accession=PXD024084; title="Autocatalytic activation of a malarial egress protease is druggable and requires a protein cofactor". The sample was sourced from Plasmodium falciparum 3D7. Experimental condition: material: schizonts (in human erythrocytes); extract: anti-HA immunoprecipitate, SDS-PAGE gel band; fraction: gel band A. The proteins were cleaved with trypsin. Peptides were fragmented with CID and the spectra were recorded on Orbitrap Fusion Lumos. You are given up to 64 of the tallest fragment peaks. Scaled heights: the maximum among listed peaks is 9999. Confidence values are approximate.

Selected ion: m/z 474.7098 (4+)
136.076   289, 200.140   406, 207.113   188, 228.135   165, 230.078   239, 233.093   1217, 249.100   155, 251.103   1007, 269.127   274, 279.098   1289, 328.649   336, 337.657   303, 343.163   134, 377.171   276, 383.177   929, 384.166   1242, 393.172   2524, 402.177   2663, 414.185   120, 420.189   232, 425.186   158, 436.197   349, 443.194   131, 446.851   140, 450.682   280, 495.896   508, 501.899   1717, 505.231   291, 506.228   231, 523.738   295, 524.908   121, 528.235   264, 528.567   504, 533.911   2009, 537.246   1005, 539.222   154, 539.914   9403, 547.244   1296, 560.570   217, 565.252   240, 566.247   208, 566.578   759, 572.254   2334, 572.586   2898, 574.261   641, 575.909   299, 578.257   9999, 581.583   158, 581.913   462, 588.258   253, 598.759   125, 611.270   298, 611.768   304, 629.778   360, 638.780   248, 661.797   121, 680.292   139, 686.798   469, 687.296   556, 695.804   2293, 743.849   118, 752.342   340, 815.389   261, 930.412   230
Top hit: YDNINETKDEHTC(pam)SR, 0.70
Neutral mass: 1894.810 Da
Labelled peaks:
m/z 136.076: immonium Y
m/z 200.140: int(NI-28)
m/z 228.135: int(NI)
m/z 230.078: int(DN)
m/z 251.103: a_2
m/z 269.127: y_4(2+)
m/z 279.098: b_2
m/z 328.649: y_5-18(2+)
m/z 337.657: y_5(2+)
m/z 343.163: int(DNI)
m/z 383.177: y_9(3+)
m/z 393.172: y_6-18(2+)
m/z 402.177: y_6(2+)
m/z 436.197: y_3
m/z 450.682: y_7-18(2+)
m/z 501.899: y_12(3+)
m/z 506.228: b_4
m/z 523.738: y_8(2+)
m/z 537.246: y_4
m/z 539.914: y_13(3+)
m/z 547.244: b_9(2+)
m/z 565.252: y_9-18(2+)
m/z 574.261: y_9(2+)
m/z 578.257: y_14(3+)
m/z 611.768: b_10(2+)
m/z 629.778: y_10-18(2+)
m/z 638.780: y_10(2+)
m/z 680.292: b_11(2+)
m/z 686.798: y_11-18(2+)
m/z 687.296: y_11-17(2+)
m/z 695.804: y_11(2+)
m/z 752.342: y_12(2+)